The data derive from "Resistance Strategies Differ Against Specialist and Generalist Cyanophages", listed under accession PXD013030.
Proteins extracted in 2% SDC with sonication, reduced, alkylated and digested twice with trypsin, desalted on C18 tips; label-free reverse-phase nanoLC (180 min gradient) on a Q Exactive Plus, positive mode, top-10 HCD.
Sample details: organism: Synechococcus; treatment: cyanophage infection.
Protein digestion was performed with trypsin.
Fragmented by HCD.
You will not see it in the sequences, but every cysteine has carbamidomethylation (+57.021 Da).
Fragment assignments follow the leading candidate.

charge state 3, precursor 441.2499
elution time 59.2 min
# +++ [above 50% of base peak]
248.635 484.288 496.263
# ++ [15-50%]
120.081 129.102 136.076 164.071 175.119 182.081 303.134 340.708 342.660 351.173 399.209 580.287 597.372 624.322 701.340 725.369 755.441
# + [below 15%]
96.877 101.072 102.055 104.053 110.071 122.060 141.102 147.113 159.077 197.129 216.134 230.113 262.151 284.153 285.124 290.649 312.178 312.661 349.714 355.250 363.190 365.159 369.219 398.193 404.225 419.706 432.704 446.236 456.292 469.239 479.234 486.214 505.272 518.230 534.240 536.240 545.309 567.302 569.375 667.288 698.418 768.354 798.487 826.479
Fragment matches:
175.119: y1 +R
312.178: y2 +H
399.209: y3 +S
496.263: y4 +P
248.635: y4^2+
567.302: y5 +A
284.153: y5^2+
624.322: y6 +G
312.661: y6^2+
725.369: y7 +T
363.190: y7^2+
484.288: b4
597.372: b5 +I
698.418: b6 +T
349.714: b6^2+
755.441: b7 +G
826.479: b8 +A
479.234: y4-17
120.081: b2-17^2+
340.708: b6-18^2+
369.219: b7-18^2+
456.292: a4
569.375: a5
798.487: a8
159.077: internal TG
230.113: internal TGA
102.055: Imm-E
110.071: Imm-H
Top hit: RVVEITGAPSHR
Match confidence: confident, 99%
Runners-up: none found
Formula: C56H96N20O17
Observed mass: 1320.728 Da
Residues whose order the peaks leave open: R1-E4